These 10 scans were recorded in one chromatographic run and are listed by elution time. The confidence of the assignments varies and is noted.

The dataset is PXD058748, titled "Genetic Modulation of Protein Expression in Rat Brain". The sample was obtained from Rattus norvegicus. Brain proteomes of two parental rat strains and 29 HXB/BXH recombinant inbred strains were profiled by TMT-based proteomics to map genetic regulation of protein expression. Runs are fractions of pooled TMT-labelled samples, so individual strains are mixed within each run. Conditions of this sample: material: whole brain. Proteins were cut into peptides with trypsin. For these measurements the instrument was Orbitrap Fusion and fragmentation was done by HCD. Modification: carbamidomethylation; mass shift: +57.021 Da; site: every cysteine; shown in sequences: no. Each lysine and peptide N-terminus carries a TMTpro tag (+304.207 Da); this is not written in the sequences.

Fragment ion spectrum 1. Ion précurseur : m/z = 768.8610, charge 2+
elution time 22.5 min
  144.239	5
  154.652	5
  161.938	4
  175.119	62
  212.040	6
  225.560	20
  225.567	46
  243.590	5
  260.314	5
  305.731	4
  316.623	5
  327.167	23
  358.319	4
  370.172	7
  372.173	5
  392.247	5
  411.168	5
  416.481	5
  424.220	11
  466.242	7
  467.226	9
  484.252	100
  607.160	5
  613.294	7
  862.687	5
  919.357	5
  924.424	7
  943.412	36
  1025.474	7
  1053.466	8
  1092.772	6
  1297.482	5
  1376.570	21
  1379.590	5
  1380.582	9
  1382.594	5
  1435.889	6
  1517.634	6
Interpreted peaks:
175.119	y1
484.252	y4
613.294	y5
943.412	y9
392.247	b1
924.424	b7
1053.466	b8
370.172	y3-NH3
466.242	y4-H2O
467.226	y4-NH3
1025.474	a8
Top candidate: SSDGGSEEPPDR
Confidence: 0.90
Chemical formula: C55[13C]7H98N16[15N]2O27
Calculated monoisotopic mass: 1535.7024 Da
Bond coverage: 5 of 11
Precursor neutral mass: 1535.707 Da

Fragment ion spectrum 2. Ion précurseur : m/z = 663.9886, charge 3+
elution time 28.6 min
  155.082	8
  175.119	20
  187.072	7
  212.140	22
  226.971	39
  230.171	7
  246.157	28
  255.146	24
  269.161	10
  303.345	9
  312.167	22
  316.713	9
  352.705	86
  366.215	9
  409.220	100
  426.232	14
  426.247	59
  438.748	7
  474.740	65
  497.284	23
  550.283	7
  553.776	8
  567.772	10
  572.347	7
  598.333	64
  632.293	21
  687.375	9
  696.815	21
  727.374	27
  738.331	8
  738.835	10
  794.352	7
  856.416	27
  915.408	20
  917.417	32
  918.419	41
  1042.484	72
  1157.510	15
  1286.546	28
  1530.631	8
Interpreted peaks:
175.119	y1
426.247	y4
497.284	y5
598.333	y6
727.374	y7
856.416	y8
1042.484	y10
1157.510	y11
1286.546	y12
352.705	b4++
474.740	b6++
567.772	b8++
632.293	b9++
696.815	b10++
255.146	y2-NH3
312.167	y3-NH3
409.220	y4-NH3
572.347	b3-NH3
687.375	b4-NH3
738.331	b11-H2O++
155.082	internal PG
187.072	internal AD
738.835	b11-H2O++ iso1
Top candidate: RGADEDGEEETAPGPR
Confidence: 0.99
Chemical formula: C74[13C]7H129N23[15N]2O33
Calculated monoisotopic mass: 1988.9360 Da
Bond coverage: 9 of 15
Protein match: Protein tweety homolog (Ttyh3, A0A0G2K0W3)
Precursor neutral mass: 1988.944 Da

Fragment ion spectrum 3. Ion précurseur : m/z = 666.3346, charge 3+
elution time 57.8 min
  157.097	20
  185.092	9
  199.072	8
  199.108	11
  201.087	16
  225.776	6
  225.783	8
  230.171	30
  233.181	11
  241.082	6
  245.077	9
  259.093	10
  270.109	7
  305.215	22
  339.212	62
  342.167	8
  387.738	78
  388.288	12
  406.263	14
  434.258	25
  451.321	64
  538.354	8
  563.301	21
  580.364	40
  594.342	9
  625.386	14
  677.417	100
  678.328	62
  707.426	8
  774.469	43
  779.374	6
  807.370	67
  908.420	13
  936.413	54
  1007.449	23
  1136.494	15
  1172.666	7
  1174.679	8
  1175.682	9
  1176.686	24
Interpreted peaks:
451.321	y1
580.364	y2
677.417	y3
339.212	y3++
774.469	y4
387.738	y4++
434.258	b1
563.301	b2
678.328	b3
807.370	b4
936.413	b5
1007.449	b6
1136.494	b7
406.263	a1
779.374	a4
908.420	a5
157.097	internal SP-CO
185.092	internal SP
201.087	internal EA
241.082	internal EE-H2O
245.077	internal ED
259.093	internal EE
305.215	whole tag
Top candidate: EEDEEAESPPEK
Confidence: 0.99
Chemical formula: C72[13C]14H135N15[15N]4O34
Calculated monoisotopic mass: 1995.9770 Da
Bond coverage: 11 of 11
Precursor neutral mass: 1995.982 Da

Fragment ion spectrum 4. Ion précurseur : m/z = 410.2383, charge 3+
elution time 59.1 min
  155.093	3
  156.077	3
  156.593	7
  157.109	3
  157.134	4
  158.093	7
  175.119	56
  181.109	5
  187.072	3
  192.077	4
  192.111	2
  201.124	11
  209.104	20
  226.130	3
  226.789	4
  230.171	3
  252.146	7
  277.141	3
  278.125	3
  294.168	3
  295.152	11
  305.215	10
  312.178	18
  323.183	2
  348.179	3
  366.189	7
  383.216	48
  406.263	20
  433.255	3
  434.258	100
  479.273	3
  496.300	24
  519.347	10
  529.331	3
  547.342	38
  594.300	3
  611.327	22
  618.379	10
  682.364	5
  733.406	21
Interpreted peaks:
175.119	y1
312.178	y2
156.593	y2++
383.216	y3
192.111	y3++
496.300	y4
611.327	y5
682.364	y6
434.258	b1
547.342	b2
618.379	b3
733.406	b4
157.109	y1-H2O
158.093	y1-NH3
294.168	y2-H2O
295.152	y2-NH3
366.189	y3-NH3
479.273	y4-NH3
594.300	y5-NH3
529.331	b2-H2O
406.263	a1
519.347	a2
181.109	internal AH-CO
187.072	internal AD
209.104	internal AH
305.215	whole tag
Top candidate: ELADIAHR
Confidence: 0.99
Chemical formula: C47[13C]7H90N14[15N]2O16
Calculated monoisotopic mass: 1227.6896 Da
Bond coverage: 7 of 7
Precursor neutral mass: 1227.693 Da

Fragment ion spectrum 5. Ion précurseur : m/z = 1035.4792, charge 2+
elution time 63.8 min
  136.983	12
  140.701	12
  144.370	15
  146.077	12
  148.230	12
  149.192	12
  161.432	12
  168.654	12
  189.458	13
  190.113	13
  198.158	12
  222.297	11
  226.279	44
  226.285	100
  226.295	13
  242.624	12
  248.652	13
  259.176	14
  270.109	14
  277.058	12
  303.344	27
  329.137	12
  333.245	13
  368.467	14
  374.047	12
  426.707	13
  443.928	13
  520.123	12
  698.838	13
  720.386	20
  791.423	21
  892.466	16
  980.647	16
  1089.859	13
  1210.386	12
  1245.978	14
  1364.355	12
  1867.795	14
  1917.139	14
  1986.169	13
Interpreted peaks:
720.386	b4
791.423	b5
892.466	b6
Top candidate: TAENATSGETLEENGAGD
Confidence: 0.60
Precursor neutral mass: 2068.944 Da

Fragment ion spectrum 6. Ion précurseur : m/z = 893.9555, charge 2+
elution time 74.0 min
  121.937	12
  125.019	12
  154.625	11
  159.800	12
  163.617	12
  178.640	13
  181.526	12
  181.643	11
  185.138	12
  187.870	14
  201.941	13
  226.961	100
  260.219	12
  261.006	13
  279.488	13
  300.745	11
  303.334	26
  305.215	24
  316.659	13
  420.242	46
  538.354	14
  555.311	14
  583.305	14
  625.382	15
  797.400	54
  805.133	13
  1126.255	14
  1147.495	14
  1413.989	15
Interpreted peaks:
538.354	y2
625.382	y3
420.242	b1
583.305	b2
797.400	b4
555.311	a2
305.215	whole tag
Top candidate: DYVDYSDSSK
Confidence: 0.99
Chemical formula: C66[13C]14H121N13[15N]4O28
Calculated monoisotopic mass: 1785.8918 Da
Bond coverage: 5 of 9
Protein match: H/ACA ribonucleoprotein complex subunit DKC1 (Dkc1, P40615)
Precursor neutral mass: 1785.896 Da

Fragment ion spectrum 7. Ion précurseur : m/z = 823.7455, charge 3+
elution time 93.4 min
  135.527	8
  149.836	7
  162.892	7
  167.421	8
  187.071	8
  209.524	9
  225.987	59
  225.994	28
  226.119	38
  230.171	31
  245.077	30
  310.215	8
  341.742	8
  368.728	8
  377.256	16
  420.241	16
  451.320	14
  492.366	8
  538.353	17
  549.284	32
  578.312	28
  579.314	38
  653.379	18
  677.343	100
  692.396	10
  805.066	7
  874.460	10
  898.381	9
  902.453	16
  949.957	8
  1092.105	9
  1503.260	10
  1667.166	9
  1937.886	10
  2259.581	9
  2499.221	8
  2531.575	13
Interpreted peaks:
451.320	y1
538.353	y2
653.379	y3
420.241	b1
549.284	b2
677.343	b3
902.453	b5
874.460	a5
Top candidate: DEQPQLEEGEDELDSK
Confidence: 0.90
Chemical formula: C91[13C]14H167N21[15N]4O42
Calculated monoisotopic mass: 2468.2052 Da
Bond coverage: 7 of 15
Protein match: Rho GDP dissociation inhibitor beta (Arhgdib, A0A8I5ZXI2)
Precursor neutral mass: 2468.215 Da

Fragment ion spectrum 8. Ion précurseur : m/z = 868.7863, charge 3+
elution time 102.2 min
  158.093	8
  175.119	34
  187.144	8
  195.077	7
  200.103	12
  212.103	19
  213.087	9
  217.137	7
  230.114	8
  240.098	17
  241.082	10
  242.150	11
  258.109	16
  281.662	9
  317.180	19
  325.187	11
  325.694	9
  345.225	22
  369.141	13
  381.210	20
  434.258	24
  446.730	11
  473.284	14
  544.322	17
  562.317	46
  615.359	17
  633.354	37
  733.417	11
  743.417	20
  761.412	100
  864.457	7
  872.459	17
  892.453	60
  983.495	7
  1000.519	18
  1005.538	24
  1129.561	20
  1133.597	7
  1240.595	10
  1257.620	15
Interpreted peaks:
175.119	y1
345.225	y3
473.284	y4
544.322	y5
615.359	y6
743.417	y7
872.459	y8
1000.519	y9
1129.561	y10
1257.620	y11
434.258	b1
562.317	b2
633.354	b3
761.412	b4
892.453	b5
1005.538	b6
1133.597	b7
158.093	y1-NH3
983.495	y9-NH3
1240.595	y11-NH3
733.417	a4
864.457	a5
200.103	internal QA
212.103	internal QT-H2O
230.114	internal QT
240.098	internal QE-H2O
242.150	internal LQ
258.109	internal QE
Top candidate: EQAQMLQTLQEQEQAAQGLR
Confidence: 0.99
Chemical formula: C102[13C]7H183N31[15N]2O38S
Calculated monoisotopic mass: 2603.3298 Da
Bond coverage: 17 of 19
Protein match: Nuclear mitotic apparatus protein 1 (Numa1, F1LW91)
Precursor neutral mass: 2603.337 Da

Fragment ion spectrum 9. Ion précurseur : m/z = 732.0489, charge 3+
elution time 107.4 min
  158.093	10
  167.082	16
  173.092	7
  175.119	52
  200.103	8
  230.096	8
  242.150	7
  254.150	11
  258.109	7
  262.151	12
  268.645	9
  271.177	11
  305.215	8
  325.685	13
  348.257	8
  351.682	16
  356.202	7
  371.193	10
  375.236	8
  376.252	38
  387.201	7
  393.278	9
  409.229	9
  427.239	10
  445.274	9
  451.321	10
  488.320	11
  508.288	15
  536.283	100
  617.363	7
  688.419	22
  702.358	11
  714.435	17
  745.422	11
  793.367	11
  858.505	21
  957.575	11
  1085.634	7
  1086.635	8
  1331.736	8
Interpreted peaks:
175.119	y1
262.151	y2
375.236	y3
488.320	y4
617.363	y5
745.422	y6
858.505	y7
957.575	y8
1085.634	y9
376.252	b1
536.283	b2
793.367	b4
158.093	y1-NH3
348.257	a1
508.288	a2
200.103	internal AQ
242.150	internal LQ
258.109	internal QE
371.193	internal LQE
305.215	whole tag
1086.635	y9 iso1
Top candidate: ACPCASSAQVLQELLSR
Confidence: 0.99
Chemical formula: C85[13C]7H157N25[15N]2O30S2
Calculated monoisotopic mass: 2193.1207 Da
Bond coverage: 12 of 16
Protein match: Tenascin-R (Tnr, Q05546)
Precursor neutral mass: 2193.125 Da

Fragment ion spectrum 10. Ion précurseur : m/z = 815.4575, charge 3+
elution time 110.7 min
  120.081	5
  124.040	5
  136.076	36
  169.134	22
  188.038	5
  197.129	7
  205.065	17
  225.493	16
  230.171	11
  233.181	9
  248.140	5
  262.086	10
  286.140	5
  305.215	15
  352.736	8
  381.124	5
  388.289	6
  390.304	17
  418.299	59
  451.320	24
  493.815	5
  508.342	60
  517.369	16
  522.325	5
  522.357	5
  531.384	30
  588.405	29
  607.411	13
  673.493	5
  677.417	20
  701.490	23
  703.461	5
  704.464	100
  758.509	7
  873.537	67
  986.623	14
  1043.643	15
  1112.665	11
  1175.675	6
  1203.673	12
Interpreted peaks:
451.320	y1
508.342	y2
607.411	y3
704.464	y4
352.736	y4++
418.299	b1
531.384	b2
588.405	b3
701.490	b4
758.509	b5
873.537	b6
986.623	b7
1043.643	b8
1203.673	b9
390.304	a1
673.493	a4
1175.675	a9
169.134	internal PV-CO
197.129	internal PV
205.065	internal GM(ox)
262.086	internal GM(ox)G
286.140	internal LGD
381.124	internal GCY
136.076	immonium Y
305.215	whole tag
Top candidate: ILGLGDLGCYGM(ox)GIPVGK
Confidence: 0.99
Chemical formula: C97[13C]14H184N22[15N]4O30S2
Calculated monoisotopic mass: 2443.3464 Da
Bond coverage: 13 of 17
Precursor neutral mass: 2443.351 Da